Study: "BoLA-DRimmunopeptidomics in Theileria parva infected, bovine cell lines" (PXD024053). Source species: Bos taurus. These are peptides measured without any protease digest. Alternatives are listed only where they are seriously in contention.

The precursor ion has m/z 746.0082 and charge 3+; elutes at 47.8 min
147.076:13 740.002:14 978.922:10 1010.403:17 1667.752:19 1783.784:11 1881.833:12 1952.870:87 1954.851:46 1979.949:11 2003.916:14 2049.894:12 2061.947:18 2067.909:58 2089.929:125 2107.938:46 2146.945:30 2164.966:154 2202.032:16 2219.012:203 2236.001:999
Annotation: 147.08 = y1, 1667.75 = y12, 2067.91 = y16, 2164.97 = y17, 1952.87 = b16, 2089.93 = b17, 2049.89 = y16-H2O, 2146.95 = y17-H2O, 2061.95 = a17, 740.00 = prec-H2O+++, 2236.00 = prec
Putative peptide: APLGDDFRYTERTEWDHQ
Posterior probability: 90%
Runners-up: -
Elemental formula: C98H138N28O33
Monoisotopic mass: 2234.9981 Da
Intensity explained: 80%
Bond coverage: 5 of 17
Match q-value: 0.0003
Protein match: Alpha-mannosidase (MAN2A1, F1N7T2)
Position in protein: 422-439
Measured neutral mass: 2235.003 Da
Order taken from the database: L3-D6, F7-D16